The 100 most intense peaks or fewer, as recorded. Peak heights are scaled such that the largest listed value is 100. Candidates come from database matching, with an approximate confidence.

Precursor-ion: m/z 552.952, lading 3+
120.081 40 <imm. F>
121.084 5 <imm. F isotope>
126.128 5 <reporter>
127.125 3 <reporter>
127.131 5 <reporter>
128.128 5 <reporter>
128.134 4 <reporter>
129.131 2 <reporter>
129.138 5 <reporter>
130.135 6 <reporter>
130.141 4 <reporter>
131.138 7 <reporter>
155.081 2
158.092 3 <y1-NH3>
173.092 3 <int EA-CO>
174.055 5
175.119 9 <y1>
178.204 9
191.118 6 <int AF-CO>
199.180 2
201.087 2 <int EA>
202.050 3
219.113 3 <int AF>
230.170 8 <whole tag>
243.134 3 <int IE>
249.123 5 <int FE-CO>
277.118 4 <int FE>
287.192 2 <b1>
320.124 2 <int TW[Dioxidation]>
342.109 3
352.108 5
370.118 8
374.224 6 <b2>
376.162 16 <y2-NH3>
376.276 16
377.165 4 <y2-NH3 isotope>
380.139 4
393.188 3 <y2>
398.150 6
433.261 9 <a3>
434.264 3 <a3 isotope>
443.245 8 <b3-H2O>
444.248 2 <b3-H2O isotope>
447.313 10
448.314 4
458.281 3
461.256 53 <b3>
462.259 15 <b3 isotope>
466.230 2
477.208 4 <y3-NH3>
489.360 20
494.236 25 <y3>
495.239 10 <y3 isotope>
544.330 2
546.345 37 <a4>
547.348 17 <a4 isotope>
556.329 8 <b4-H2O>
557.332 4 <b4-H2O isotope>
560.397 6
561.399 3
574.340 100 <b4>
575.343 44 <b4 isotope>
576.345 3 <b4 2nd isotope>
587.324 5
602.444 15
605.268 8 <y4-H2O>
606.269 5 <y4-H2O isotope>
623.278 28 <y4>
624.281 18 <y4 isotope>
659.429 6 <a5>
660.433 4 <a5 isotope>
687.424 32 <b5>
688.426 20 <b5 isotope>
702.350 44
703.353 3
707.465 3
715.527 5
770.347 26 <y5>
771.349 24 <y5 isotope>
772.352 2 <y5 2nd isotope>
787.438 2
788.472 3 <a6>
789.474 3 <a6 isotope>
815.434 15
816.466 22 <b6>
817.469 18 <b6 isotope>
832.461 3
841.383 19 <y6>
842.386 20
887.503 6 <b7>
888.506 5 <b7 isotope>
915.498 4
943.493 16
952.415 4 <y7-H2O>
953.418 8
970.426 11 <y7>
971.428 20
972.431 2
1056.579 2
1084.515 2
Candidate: [TMT6plex]-GSSLIEAFETW[Dioxidation]R, probable, 90%
Formula: C71[13C]4H114N17[15N]O24; Calculated mass: 1655.8358 Da; Explained intensity: 73%; Bond coverage: 11 of 11; Precursor neutral mass: 1655.834 Da; Stretches of unproven order: none

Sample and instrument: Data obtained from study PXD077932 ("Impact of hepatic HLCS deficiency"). Sample origin: Mus musculus. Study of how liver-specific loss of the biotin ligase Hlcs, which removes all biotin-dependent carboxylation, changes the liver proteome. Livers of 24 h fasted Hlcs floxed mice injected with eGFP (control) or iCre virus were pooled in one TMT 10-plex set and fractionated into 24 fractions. The sample was digested using trypsin. Recorded with HCD fragmentation (instrument: Orbitrap Fusion Lumos).